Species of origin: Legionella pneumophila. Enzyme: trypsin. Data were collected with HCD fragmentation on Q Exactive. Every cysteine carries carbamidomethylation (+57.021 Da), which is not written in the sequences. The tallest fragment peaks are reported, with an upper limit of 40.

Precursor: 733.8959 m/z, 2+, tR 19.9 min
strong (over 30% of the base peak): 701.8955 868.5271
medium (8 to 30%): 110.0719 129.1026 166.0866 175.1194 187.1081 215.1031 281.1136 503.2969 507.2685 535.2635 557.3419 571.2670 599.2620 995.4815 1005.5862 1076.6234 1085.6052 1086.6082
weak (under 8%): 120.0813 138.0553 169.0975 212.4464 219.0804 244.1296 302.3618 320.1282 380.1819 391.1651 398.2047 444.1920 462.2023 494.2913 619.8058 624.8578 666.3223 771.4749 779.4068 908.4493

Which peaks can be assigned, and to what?
868.5271 (y8), 701.8955 (prec-CH4SO²⁺), 1005.5862 (y9), 599.2620 (b6), 535.2635 (b6-CH4SO), 571.2670 (a6), 557.3419 (y5), 110.0719 (immonium H), 503.2969 (y9²⁺), 175.1194 (y1), 1076.6234 (y10), 494.2913 (y9-H2O²⁺), 624.8578 (y12²⁺), 244.1296 (internal-TAA), 320.1282 (b3), 219.0804 (b2), 391.1651 (b4), 398.2047 (b5-CH4SO), 444.1920 (b5-H2O), 462.2023 (b5), 771.4749 (y7)

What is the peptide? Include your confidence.
AM[Oxidation]TAAHPTLPIATR (prob. 99%)

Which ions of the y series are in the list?
y1, y5, y7, y8, y9, y10 and y12.

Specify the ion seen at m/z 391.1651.
That's b4 at m/z 391.1651, in other words the first 4 residues (AMTA), charge 1+.